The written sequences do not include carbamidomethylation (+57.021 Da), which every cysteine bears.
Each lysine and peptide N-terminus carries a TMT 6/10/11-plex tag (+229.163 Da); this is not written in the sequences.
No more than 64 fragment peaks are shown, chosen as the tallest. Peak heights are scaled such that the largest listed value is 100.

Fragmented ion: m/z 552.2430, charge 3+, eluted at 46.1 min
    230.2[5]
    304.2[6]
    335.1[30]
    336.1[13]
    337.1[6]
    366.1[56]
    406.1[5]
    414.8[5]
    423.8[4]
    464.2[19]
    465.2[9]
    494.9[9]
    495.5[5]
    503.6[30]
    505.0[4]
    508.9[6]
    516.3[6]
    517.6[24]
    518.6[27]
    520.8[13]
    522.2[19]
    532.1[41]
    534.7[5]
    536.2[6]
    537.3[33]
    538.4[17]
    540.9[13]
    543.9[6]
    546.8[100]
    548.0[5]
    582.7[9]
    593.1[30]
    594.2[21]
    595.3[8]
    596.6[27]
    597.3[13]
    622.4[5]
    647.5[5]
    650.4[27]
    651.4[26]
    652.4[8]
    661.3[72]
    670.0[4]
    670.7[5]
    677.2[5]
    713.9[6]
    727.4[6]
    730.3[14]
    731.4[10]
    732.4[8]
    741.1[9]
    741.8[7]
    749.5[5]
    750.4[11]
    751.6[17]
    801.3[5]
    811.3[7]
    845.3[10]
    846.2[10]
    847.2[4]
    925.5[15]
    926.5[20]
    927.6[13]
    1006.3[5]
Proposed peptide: SYGICDHEECR
Probability correct: 0.99
Next best: nothing close
Mods: only the fixed ones
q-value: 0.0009
From protein: 40S ribosomal protein S15a (PAPYR_7489, A0ABQ8UJZ8)
Neutral mass: 1653.707 Da
Fragment assignments: 335.1: y2, 366.1: y5^2+, 464.2: y3, 503.6: y7^2+, 532.1: b7^2+, 537.3: b3, 593.1: y4, 596.6: b8^2+, 622.4: a4, 650.4: b4, 670.0: y10^2+, 730.3: y5, 741.1: b10^2+, 845.3: y6, 925.5: b6

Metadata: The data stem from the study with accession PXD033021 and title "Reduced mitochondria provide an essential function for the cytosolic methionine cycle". The biological source of the sample is Paratrimastix pyriformis. Recorded for this sample: material: cells; tmt channels: differential centrifugation subcellular fractions (LOPIT). Digested with trypsin. How were the spectra acquired? On Orbitrap Fusion, using CID. Low-resolution MS/MS; allow 0.5 m/z on fragment masses.